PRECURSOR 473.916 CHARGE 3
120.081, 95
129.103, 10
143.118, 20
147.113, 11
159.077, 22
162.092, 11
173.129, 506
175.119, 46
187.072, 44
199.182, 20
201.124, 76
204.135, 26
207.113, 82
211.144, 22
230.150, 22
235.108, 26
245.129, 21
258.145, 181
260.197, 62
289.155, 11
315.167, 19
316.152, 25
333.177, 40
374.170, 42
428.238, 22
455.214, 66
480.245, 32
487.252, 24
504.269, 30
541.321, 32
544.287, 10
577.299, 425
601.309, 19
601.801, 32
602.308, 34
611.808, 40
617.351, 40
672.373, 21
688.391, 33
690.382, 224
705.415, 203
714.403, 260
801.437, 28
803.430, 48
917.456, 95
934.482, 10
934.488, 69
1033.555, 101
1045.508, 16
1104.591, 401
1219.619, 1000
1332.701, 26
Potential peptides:
* SLDAVNDFINRR, probability 0.99
Modified residues: none
Matched intensity: 60%
Observed mass: 1418.726 Da
Annotation: {"120.081": "imm(F)", "159.077": "internal DA-28", "173.129": "a2", "175.119": "y1", "187.072": "internal DA", "201.124": "b2", "316.152": "b3", "428.238": "y3-17", "541.321": "y4-17", "544.287": "y9-17^2", "601.309": "y10-18^2", "601.801": "y10-17^2", "602.308": "y10-17^2+i", "688.391": "y5-17", "705.415": "y5", "917.456": "y7-17", "934.488": "y7", "1033.555": "y8", "1104.591": "y9", "1219.619": "y10", "1332.701": "y11"}

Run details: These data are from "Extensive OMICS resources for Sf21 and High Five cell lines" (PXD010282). The study covers Spodoptera frugiperda and Trichoplusia ni. Experimental condition: strain: High Five; material: cells; extract: tryptic peptides, high pH reversed-phase prefractionated; method: MaxQuant Andromeda peak list, HCD FTMS. Cleaved with trypsin. Fragment m/z values are singly charged equivalents where a charge could be assigned, and as recorded otherwise.